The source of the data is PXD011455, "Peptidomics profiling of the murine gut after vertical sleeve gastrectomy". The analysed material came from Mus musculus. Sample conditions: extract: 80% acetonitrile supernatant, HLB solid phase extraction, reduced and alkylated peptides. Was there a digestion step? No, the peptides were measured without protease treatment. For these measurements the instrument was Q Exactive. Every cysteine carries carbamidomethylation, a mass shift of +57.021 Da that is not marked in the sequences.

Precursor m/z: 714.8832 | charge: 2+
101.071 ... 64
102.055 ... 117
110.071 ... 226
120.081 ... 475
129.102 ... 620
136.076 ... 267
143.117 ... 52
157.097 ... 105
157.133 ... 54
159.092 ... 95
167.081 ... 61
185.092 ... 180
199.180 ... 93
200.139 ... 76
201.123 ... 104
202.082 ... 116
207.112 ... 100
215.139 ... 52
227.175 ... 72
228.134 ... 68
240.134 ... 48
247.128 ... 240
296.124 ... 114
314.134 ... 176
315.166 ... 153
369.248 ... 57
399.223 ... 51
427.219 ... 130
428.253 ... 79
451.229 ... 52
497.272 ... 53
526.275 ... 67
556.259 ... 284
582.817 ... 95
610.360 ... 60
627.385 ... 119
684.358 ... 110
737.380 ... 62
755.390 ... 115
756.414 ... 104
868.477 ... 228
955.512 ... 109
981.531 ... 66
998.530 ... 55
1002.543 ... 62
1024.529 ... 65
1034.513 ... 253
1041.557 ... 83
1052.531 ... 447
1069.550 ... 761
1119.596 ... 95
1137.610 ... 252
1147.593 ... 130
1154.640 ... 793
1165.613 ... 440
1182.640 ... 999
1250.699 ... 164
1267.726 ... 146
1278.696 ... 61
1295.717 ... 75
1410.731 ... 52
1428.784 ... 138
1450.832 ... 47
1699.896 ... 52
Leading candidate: PSELEKALSNLID
Confidence in the match: secure
Competing matches: none close
Modifications: none | Molecular formula: C62H105N15O23 | Mass error: +0.8 ppm | Matched intensity: 64% | Bonds covered: 11 of 12 | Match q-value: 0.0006 | Protein: Protein S100-A8 (S100a8, P27005) | Protein positions: 2-14 | Protein's organism: Mus musculus | Precursor neutral mass: 1427.752 Da
Peak annotations: 102.06: imm(E); 157.10: a2; 167.08: b2-H2O; 185.09: b2; 199.18: internal LI-CO; 200.14: internal KA; 201.12: internal LS; 202.08: internal SN; 227.18: internal LI; 228.13: internal NL; 247.13: y2; 296.12: b3-H2O; 314.13: b3; 315.17: internal LSN; 399.22: a4; 427.22: b4; 428.25: y8-H2O++; 526.28: b10-H2O++; 556.26: b5; 582.82: b11-H2O++; 684.36: b6; 737.38: b7-H2O; 755.39: b7; 868.48: b8; 955.51: b9; 1002.54: y9; 1041.56: a10; 1052.53: b10-NH3; 1069.55: b10; 1154.64: a11; 1165.61: b11-NH3; 1182.64: b11; 1267.73: a12; 1278.70: b12-NH3; 1295.72: b12